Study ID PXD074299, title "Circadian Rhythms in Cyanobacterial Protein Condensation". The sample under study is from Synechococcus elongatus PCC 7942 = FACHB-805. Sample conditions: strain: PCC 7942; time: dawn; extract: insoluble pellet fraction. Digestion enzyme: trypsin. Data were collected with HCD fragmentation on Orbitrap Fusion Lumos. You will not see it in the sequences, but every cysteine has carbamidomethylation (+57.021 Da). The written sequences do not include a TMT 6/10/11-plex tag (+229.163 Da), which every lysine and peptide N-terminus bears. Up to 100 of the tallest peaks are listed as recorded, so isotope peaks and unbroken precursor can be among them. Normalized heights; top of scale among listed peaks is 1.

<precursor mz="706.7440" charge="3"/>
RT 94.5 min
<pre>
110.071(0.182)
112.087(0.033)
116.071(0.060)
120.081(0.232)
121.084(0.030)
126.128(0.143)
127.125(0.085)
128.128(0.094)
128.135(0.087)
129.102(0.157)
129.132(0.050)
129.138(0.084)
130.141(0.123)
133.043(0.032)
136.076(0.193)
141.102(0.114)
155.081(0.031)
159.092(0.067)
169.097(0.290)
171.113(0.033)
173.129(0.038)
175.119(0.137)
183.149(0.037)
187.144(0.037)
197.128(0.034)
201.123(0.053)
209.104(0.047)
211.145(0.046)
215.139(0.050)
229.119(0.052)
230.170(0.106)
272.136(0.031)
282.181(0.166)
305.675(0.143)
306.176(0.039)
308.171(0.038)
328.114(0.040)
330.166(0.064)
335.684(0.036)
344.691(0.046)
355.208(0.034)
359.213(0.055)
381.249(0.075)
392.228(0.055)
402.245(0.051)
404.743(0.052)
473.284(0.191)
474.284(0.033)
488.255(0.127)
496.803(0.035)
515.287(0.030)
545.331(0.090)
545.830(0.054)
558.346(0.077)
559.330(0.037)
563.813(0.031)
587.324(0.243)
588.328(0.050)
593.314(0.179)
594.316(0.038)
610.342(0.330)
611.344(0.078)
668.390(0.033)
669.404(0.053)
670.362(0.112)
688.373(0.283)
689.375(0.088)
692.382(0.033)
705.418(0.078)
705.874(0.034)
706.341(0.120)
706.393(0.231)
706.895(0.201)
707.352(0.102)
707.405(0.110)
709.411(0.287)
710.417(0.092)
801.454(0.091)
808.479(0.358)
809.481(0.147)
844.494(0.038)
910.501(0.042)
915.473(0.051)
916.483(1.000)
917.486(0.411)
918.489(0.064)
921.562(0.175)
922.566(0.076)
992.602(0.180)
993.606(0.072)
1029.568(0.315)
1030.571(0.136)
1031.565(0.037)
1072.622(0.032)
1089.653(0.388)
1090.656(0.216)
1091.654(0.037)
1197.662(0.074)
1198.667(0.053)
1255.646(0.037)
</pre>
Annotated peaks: 110.071 (imm H), 112.087 (imm R-17), 126.128 (reporter), 127.125 (reporter), 128.128 (reporter), 128.135 (reporter), 129.132 (reporter), 129.138 (reporter), 130.141 (reporter), 141.102 (int. PA-28), 169.097 (int. PA), 173.129 (int. VT-28), 175.119 (y1), 183.149 (int. LP-28), 187.144 (int. TL-28), 197.128 (int. TL-18), 201.123 (int. VT), 209.104 (int. HA), 211.145 (int. LP), 215.139 (int. TL), 229.119 (int. EV), 230.170 (intact tag), 272.136 (y2-17), 282.181 (int. LPA), 305.675 (y5^2), 306.176 (y5^2 M+1), 308.171 (int. VHA), 330.166 (int. EVT), 355.208 (y6^2), 359.213 (b1), 381.249 (int. PAIV), 402.245 (y3), 404.743 (y7^2), 473.284 (y4), 474.284 (y4 M+1), 488.255 (b2), 496.803 (y9^2), 545.331 (y10^2), 545.830 (y10^2 M+1), 559.330 (a3), 587.324 (b3), 588.328 (b3 M+1), 593.314 (y5-17), 594.316 (y5-17 M+1), 610.342 (y5), 611.344 (y5 M+1), 670.362 (b4-18), 688.373 (b4), 689.375 (b4 M+1), 692.382 (y6-17), 709.411 (y6), 710.417 (y6 M+1), 801.454 (b5), 808.479 (y7), 809.481 (y7 M+1), 916.483 (b6), 917.486 (b6 M+1), 918.489 (b6 M+2), 921.562 (y8), 922.566 (y8 M+1), 992.602 (y9), 993.606 (y9 M+1), 1029.568 (b7), 1030.571 (b7 M+1), 1031.565 (b7 M+2), 1072.622 (y10-17), 1089.653 (y10), 1090.656 (y10 M+1), 1091.654 (y10 M+2), 1197.662 (b9), 1198.667 (b9 M+1)
Top candidate: EEVTLDLPAIVVHALNR, secure, 99%
Mods: only the fixed ones | Molecular formula: C92[13C]4H161N24[15N]O28 | Calculated monoisotopic mass: 2117.2047 Da | Backbone bonds with an ion: 15 of 16 | Neutral mass: 2117.210 Da | Residues the ladder does not order: L15-N16